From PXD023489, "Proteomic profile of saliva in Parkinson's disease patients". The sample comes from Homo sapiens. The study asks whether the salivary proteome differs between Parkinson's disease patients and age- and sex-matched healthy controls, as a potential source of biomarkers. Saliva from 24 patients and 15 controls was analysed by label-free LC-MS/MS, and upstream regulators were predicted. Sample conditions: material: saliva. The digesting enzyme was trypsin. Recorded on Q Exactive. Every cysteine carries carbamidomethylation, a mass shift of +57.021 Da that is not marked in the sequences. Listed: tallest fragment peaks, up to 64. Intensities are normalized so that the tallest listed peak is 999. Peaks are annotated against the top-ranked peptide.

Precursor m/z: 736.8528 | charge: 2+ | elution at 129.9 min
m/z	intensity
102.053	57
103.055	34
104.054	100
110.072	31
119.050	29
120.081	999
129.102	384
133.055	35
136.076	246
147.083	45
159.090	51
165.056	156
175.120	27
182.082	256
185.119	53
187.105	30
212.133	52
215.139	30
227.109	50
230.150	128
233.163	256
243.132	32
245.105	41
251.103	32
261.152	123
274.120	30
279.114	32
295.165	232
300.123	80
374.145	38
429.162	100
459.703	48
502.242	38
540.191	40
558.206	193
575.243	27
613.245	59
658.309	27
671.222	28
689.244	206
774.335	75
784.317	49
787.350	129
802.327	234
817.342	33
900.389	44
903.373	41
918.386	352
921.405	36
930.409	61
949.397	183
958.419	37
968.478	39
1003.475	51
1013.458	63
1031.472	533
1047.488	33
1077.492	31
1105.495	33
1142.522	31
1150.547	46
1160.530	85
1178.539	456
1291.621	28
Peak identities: [(182.082, "y1"), (295.165, "y2"), (230.150, "b2"), (658.309, "b6"), (787.350, "b7"), (918.386, "b8"), (459.703, "b8(2+)"), (1031.472, "b9"), (1178.539, "b10"), (1291.621, "b11"), (900.389, "b8-18"), (1013.458, "b9-18"), (1160.530, "b10-18"), (1003.475, "a9"), (1150.547, "a10"), (429.162, "int(PSDE)"), (558.206, "int(PSDEE)"), (689.244, "int(PSDEEM)"), (104.054, "immonium M"), (120.081, "immonium F"), (136.076, "immonium Y")]
Proposed sequence: TKPSDEEMLFIY [confident]
Modified residues: none | Elemental formula: C67H101N13O22S | Monoisotopic mass: 1471.6905 Da | Precursor error: +0.4 ppm | Share of listed intensity explained: 60% | Backbone bonds with an ion: 7 of 11 | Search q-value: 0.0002 | Protein's organism: Homo sapiens | Residues whose order the peaks leave open: T1-K2, P3-E6